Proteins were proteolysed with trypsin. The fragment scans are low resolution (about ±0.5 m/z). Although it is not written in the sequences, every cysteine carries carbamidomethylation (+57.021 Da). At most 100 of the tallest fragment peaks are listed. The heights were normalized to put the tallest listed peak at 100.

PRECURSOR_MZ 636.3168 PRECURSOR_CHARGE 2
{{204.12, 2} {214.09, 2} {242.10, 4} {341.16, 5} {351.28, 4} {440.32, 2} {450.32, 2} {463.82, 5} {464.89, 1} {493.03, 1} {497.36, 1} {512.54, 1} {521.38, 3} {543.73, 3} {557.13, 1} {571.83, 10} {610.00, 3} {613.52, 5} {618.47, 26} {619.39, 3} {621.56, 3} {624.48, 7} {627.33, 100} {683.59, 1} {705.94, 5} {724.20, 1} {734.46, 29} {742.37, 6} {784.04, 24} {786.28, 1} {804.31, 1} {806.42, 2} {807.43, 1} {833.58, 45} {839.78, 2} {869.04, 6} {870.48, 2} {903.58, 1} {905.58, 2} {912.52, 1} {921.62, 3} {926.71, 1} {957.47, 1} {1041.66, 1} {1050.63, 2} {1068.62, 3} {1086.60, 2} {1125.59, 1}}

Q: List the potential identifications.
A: ETGNKEYVFGK
Confidence in the match: confident
Could also be: none close

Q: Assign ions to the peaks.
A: parent-H2O^2 (627.33), y10^2 (571.83), y6 (742.37), y5 (613.52), y3 (351.28), y9^2 (521.38), b9 (1068.62), b8 (921.62), y7 (870.48)

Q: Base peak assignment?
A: That peak, m/z 627.33, is parent-H2O^2: the whole peptide after loss of water.